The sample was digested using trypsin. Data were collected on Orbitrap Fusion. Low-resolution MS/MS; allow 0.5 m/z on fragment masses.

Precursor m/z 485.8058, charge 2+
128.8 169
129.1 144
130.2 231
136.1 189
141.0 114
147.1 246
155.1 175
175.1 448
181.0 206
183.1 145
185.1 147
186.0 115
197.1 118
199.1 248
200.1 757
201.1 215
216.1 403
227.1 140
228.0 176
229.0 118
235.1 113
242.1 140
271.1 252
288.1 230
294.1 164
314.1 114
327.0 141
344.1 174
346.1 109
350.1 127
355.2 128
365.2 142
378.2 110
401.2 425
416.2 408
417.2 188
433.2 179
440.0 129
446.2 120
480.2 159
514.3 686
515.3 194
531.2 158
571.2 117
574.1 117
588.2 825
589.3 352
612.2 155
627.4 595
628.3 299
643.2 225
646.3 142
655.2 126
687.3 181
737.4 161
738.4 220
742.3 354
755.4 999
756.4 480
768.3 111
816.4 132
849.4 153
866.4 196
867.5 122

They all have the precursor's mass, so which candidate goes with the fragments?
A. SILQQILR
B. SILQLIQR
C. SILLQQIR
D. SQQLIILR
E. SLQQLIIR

D, that is, SQQLIILR. Count of matched b and y ions: 5 for A, 4 for B, 5 for C, 10 for D and 5 for E.

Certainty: 99%
Annotation: 175.1 is y1, 199.1 is b2-NH3, 216.1 is b2, 271.1 is y2-NH3, 288.1 is y2, 327.0 is b3-NH3, 344.1 is b3, 378.2 is y6 2+, 401.2 is y3, 514.3 is y4, 515.3 is y4 iso1, 627.4 is y5, 628.3 is y5 iso1, 738.4 is y6-NH3, 755.4 is y6, 756.4 is y6 iso1, 866.4 is y7-NH3, 867.5 is y7-NH3 iso1